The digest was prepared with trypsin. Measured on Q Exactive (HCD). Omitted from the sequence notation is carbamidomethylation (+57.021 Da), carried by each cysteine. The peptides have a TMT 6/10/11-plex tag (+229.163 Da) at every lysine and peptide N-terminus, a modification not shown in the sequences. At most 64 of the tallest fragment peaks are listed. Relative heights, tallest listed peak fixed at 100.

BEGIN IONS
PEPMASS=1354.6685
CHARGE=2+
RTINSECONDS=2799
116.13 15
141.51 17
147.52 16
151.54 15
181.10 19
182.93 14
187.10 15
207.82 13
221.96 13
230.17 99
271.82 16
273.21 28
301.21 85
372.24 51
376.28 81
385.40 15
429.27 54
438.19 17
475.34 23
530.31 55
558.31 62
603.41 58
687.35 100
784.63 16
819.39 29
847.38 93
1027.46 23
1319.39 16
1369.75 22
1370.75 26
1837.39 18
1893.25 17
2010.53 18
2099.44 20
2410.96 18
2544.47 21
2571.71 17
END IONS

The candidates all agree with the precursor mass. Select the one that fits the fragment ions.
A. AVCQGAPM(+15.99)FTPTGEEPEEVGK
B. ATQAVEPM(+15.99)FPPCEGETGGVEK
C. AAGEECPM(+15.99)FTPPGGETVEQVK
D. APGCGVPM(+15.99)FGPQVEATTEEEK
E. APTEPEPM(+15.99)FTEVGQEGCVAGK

Choose C, AAGEECPM(+15.99)FTPPGGETVEQVK. b and y ions with a match: 2 for A, 3 for B, 10 for C, 2 for D and 3 for E.

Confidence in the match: very high
Fragment annotation:
b5	687.35
cleaved tag	230.17
b6	847.38
b1	301.21
y1	376.28
b4	558.31
y3	603.41
a4	530.31
b3	429.27
b2	372.24
a6	819.39
a1	273.21
y11 13C	1370.75
y2	475.34
y11	1369.75
int. PPGGE	438.19